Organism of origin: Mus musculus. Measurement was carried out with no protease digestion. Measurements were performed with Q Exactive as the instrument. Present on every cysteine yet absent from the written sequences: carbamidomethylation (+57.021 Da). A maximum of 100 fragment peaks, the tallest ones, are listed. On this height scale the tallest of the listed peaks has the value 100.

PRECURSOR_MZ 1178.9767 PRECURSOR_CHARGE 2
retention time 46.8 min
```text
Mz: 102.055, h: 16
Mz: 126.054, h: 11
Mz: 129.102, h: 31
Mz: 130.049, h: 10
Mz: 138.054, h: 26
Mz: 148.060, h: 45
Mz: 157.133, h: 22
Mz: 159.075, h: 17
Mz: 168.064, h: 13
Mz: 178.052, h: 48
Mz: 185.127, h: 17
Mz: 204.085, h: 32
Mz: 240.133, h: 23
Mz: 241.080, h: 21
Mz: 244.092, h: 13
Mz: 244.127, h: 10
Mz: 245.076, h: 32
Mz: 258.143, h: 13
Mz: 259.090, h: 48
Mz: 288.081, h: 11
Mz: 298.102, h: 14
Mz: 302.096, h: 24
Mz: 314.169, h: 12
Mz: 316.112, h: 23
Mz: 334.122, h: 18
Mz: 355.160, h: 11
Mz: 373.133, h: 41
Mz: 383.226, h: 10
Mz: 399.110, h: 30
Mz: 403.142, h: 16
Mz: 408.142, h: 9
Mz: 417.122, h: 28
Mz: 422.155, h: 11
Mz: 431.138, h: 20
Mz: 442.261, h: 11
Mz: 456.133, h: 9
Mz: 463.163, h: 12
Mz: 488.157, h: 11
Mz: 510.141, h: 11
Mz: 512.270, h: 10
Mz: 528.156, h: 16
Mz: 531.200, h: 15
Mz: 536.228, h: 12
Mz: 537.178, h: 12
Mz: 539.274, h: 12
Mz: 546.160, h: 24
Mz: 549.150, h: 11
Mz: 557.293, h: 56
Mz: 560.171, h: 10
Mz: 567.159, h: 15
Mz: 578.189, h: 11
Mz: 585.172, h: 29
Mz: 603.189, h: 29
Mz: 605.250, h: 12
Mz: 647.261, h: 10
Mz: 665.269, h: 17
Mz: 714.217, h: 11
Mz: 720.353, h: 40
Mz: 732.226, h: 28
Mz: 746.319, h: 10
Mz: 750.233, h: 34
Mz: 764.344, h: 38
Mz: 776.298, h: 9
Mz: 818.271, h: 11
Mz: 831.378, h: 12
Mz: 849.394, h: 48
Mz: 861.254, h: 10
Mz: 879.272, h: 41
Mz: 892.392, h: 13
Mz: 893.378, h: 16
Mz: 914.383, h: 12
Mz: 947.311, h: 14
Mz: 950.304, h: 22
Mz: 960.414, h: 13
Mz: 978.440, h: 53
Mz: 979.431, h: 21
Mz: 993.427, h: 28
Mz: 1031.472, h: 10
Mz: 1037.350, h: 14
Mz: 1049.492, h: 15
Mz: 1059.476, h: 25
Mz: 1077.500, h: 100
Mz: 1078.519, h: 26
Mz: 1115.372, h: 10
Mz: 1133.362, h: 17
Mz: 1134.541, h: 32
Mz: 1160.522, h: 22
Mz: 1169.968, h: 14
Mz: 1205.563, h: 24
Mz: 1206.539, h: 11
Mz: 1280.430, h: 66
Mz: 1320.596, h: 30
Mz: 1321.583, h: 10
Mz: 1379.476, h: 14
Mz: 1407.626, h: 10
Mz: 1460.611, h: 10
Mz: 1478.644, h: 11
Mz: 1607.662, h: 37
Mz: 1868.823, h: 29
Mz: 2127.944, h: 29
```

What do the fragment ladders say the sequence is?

The precursor has m/z 1178.9767 and charge 2+, which gives a neutral mass of 2355.939 Da.

y series from the C-terminal end, starting value H2O + H+ (19.018):
y1 148.060: +129.042 = E
y(n) 334.122: +186.062 = tentatively W, or A + D, or E + G, order unknown
y(n) 463.163: +129.041 = E
y(n) 578.189: +115.026 = D
y(n) 750.233: +172.044 = tentatively D + G, order unknown
y(n) 879.272: +129.039 = E
y(n) 950.304: +71.032 = A
y(n) 1037.350: +87.046 = S
y(n) 1280.430: +243.080 = tentatively D + Q, or E + N, order unknown
The last y ion falls 1076.52 short of MH+, which corresponds to a stretch that the mass alone does not identify

Here is the b series, read from the N-terminus and starting from a proton (1.007):
b2 185.127: +184.120 = tentatively A + L/I, order unknown
b3 314.169: +129.042 = E
b4 442.261: +128.092 = K
b5 557.293: +115.032 = D
b6 720.353: +163.060 = Y
b7 849.394: +129.041 = E
b8 978.440: +129.046 = E
b9 1077.500: +99.060 = V
b10 1134.541: +57.041 = G
b11 1205.563: +71.022 = A
b12 1320.596: +115.033 = D
b13 1407.626: +87.030 = S
b14 1478.644: +71.018 = A

So far the sequence reads [gap 184.120]EKDYEEVGADSAE[gap 172.044]DE[gap 186.062]E, with masses in place of the unread parts.

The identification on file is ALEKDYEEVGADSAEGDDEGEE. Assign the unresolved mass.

- AL: calculated 184.121, observed 184.120
- GD: calculated 172.048, observed 172.044
- GE: calculated 186.064, observed 186.062
Peptide mass: 2355.935 Da (calculated).

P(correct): 99%
Identified fragments:
148.060: y1
334.122: y3
463.163: y4
578.189: y5
750.233: y7
879.272: y8
950.304: y9
1037.350: y10
1280.430: y13
1379.476: y14
185.127: b2
314.169: b3
442.261: b4
557.293: b5
720.353: b6
849.394: b7
978.440: b8
1077.500: b9
1134.541: b10
1205.563: b11
1320.596: b12
1407.626: b13
1478.644: b14
130.049: y1-18
259.090: y2-18
316.112: y3-18
560.171: y5-18
732.226: y7-18
861.254: y8-18
539.274: b5-18
831.378: b7-18
960.414: b8-18
1059.476: b9-18
157.133: a2
1169.968: precursor-18^2
159.075: int. SA
240.133: int. EK-18
244.092: int. GAD
244.127: int. KD
245.076: int. DE
258.143: int. EK
288.081: int. GDD
302.096: int. EGD
373.133: int. AEGD
403.142: int. DSAE
417.122: int. EGDD
422.155: int. YEE
431.138: int. DEGE
536.228: int. EKDY
537.178: int. DYEE
102.055: imm(E)